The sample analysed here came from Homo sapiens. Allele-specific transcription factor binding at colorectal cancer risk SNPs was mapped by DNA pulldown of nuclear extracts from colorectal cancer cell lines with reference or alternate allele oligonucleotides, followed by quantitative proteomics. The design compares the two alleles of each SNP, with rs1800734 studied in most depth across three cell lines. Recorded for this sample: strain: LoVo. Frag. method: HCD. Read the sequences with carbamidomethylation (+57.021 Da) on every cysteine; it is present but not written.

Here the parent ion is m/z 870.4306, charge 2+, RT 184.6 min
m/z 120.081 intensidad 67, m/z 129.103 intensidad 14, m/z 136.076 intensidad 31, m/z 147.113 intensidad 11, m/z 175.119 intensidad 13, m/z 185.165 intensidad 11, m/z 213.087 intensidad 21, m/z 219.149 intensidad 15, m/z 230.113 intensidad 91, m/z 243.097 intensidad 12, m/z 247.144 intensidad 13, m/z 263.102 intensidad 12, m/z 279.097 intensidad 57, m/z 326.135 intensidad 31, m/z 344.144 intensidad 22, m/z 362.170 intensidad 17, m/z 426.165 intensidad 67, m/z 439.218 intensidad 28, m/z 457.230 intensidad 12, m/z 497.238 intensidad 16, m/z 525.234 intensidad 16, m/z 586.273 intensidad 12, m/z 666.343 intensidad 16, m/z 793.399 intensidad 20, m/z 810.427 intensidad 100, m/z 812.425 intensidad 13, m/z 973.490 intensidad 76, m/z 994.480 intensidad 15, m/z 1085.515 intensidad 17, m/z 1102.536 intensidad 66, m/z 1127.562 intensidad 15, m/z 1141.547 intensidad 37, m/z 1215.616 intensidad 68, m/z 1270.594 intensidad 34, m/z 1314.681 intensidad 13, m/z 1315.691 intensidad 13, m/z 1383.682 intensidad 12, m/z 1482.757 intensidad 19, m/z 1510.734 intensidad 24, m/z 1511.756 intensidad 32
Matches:
1) YDFVLEYPRPVMPN	99%
Monoisotopic mass: 1738.8389 Da
Explained intensity: 70%
Cleavages seen: 7 of 13
Species: Homo sapiens
Neutral mass: 1738.847 Da
Interpreted peaks: 230.11 is y2; 810.43 is y7; 973.49 is y8; 1102.54 is y9; 1215.62 is y10; 1314.68 is y11; 279.10 is b2; 426.17 is b3; 525.23 is b4; 1510.73 is b12; 213.09 is y2-NH3; 793.40 is y7-NH3; 1085.52 is y9-NH3; 497.24 is a4; 219.15 is int. FV-CO; 247.14 is int. FV; 263.10 is int. DF; 362.17 is int. DFV; 120.08 is imm F; 136.08 is imm Y; 1315.69 is y11 iso1